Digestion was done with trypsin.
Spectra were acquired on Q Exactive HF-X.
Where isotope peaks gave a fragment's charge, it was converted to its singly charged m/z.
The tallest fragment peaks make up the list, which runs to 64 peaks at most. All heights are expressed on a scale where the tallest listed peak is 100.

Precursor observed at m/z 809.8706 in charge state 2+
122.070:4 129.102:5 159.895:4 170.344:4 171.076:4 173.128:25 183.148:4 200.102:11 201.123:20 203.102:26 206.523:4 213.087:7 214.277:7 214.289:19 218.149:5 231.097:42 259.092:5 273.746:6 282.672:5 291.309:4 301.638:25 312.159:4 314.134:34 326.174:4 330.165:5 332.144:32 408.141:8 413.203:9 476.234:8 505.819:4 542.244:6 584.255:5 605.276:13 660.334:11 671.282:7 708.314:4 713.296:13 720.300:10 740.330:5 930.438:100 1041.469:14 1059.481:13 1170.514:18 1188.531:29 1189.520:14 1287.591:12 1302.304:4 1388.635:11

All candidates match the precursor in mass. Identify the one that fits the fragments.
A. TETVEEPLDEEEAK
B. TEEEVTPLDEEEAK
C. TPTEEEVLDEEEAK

A fits best. Matched b and y ion counts: 11 for A, 7 for B and 4 for C.

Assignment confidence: 99%
Peak annotations: 129.10 is y1-H2O | 201.12 is y2-NH3 | 203.10 is a2 | 213.09 is b2-H2O | 218.15 is y2 | 231.10 is b2 | 259.09 is int. EE | 314.13 is b3-H2O | 330.17 is y3-NH3 | 332.14 is b3 | 413.20 is b4-H2O | 476.23 is y4 | 542.24 is b5-H2O | 584.26 is int. PLDEE | 605.28 is y5 | 671.28 is b6-H2O | 713.30 is int. PLDEEE | 720.30 is y6 | 930.44 is y8 | 1041.47 is y9-H2O | 1059.48 is y9 | 1170.51 is y10-H2O | 1188.53 is y10 | 1287.59 is y11 | 1388.64 is y12